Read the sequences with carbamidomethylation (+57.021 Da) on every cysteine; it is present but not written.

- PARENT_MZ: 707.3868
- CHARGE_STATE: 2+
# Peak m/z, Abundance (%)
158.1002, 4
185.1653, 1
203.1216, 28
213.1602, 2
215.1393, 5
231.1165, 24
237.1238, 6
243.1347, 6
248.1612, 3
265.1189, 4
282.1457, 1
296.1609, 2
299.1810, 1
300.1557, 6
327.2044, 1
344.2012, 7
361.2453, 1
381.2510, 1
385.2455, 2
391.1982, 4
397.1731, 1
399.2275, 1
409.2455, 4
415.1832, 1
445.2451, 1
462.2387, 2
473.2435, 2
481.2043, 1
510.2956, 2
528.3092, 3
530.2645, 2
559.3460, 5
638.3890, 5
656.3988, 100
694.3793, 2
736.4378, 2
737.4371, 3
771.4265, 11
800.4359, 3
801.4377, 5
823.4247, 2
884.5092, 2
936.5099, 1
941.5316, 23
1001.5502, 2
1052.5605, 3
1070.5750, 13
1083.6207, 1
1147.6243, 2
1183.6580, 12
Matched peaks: 248.1612 y2; 361.2453 y3; 559.3460 y5; 656.3988 y6; 771.4265 y7; 884.5092 y8; 941.5316 y9; 1070.5750 y10; 1183.6580 y11; 231.1165 b2; 344.2012 b3; 473.2435 b4; 530.2645 b5; 638.3890 y6-18; 1052.5605 y10-18; 203.1216 a2; 445.2451 a4; 185.1653 internal VL-28; 213.1602 internal VL; 215.1393 internal TI; 243.1347 internal LE; 282.1457 internal LEG-18; 296.1609 internal PPT; 300.1557 internal LEG; 399.2275 internal VLEG; 409.2455 internal PPTI; 415.1832 internal EGID; 510.2956 internal PPTIT
Rank 1: MVLEGIDPPTITK - confident, 99%
Mods: none | Chemical formula: C63H108N14O20S | Calculated mass: 1412.7585 Da | Cleavages seen: 9 of 12 | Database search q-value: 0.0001 | Observed mass: 1412.759 Da | Residues the ladder does not order: M1-V2, P9-T10, T12-K13

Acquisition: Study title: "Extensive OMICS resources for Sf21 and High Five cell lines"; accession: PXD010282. Organisms in this study: Spodoptera frugiperda and Trichoplusia ni. Proteins were cut into peptides with trypsin. The peak lists were processed by MaxQuant, which moves fragments of known charge to their 1+ m/z.